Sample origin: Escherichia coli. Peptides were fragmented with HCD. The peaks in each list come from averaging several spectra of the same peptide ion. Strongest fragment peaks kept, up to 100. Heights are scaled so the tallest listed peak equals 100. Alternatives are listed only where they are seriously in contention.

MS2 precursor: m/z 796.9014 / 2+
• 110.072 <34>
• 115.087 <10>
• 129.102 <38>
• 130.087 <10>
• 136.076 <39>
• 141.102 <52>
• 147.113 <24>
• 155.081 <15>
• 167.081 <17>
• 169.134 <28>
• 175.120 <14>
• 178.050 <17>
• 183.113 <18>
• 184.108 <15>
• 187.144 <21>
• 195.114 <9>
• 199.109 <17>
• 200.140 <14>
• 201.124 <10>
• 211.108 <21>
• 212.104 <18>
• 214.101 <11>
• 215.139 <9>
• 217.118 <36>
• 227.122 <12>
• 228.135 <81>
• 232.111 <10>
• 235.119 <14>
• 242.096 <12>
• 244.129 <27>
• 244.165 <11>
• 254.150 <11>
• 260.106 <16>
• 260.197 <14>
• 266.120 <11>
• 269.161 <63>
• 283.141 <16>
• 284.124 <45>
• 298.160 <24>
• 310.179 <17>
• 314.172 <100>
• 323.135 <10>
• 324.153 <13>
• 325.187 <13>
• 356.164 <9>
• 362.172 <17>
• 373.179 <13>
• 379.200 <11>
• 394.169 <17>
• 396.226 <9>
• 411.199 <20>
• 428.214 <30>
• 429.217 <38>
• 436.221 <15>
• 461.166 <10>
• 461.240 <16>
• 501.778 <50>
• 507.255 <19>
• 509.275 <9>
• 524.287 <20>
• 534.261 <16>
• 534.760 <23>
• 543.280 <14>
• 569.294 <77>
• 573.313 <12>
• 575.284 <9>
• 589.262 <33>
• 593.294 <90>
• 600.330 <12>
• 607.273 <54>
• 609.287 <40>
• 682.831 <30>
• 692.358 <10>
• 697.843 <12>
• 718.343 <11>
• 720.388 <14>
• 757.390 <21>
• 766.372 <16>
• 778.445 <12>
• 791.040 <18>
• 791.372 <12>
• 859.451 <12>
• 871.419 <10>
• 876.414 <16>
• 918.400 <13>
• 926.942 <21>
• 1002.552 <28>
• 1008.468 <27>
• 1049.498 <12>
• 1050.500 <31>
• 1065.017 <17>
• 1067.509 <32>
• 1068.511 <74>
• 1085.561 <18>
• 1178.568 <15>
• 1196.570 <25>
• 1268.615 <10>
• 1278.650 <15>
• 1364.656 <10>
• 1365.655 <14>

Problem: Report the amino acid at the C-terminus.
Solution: K (lysine).

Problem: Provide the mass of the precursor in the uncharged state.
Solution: 1591.788 Da, where the mass equals 2 times (m/z − 1.00728).

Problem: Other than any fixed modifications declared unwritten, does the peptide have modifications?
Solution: Yep: oxidation on Y9.

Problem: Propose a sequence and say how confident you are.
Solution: INPAGAPTY(ox)VPGEYK [near certain]

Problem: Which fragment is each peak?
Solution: 129.10 is y1-18, 130.09 is y1-17, 136.08 is imm Y, 147.11 is y1, 200.14 is a2, 211.11 is b2-17, 228.14 is b2, 310.18 is y2, 325.19 is b3, 379.20 is b4-17, 396.23 is b4, 436.22 is y7(2+), 507.26 is b6-17, 524.29 is b6, 575.28 is y5-18, 593.29 is y5, 692.36 is y6, 871.42 is y7, 1268.62 is y12, 1365.66 is y13

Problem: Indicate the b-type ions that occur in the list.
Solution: b2, b3, b4 and b6.